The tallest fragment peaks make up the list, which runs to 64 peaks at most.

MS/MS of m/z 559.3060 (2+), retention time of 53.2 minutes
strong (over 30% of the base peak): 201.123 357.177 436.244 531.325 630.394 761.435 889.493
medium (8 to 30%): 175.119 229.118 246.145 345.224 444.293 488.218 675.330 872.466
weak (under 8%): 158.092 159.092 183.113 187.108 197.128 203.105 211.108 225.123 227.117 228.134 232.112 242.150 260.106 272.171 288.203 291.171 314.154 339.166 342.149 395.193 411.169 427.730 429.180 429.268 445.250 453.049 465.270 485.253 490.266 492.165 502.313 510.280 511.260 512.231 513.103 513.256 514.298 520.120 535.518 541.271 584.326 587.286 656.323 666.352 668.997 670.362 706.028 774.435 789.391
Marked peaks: 175.119: y1 | 288.203: y2 | 345.224: y3 | 444.293: y4 | 531.325: y5 | 630.394: y6 | 761.435: y7 | 889.493: y8 | 445.250: y8 2+ | 229.118: b2 | 357.177: b3 | 488.218: b4 | 587.286: b5 | 158.092: y1-NH3 | 514.298: y5-NH3 | 872.466: y8-NH3 | 436.244: y8-H2O 2+ | 211.108: b2-H2O | 339.166: b3-H2O | 201.123: a2 | 187.108: VS internal | 232.112: QM-CO internal | 242.150: LQ internal | 260.106: QM internal
Top hit: DLQMVSVGLR
Confidence: confident
Alternative assignments: none found
Modifications: none | Calculated mass: 1116.5961 Da | Intensity explained: 83% | Bonds covered: 8 of 9 | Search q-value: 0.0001 | Protein: Prohibitin (TGME49_243950, A0A125YRG3) | Residues: 84-93 | Species: Toxoplasma gondii | Stretches of unproven order: D1-L2

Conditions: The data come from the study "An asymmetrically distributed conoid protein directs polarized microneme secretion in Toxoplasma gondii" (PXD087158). Sample: Toxoplasma gondii ME49. Biotinylated proteins enriched on streptavidin magnetic beads, separated by SDS-PAGE, in-gel reduced, alkylated and trypsin-digested; peptides analysed by LC-MS/MS on Orbitrap Astral and Orbitrap Eclipse. Sample details: extract: streptavidin enrichment of biotinylated proteins, in-gel tryptic digest. The peptides come from proteins digested with trypsin.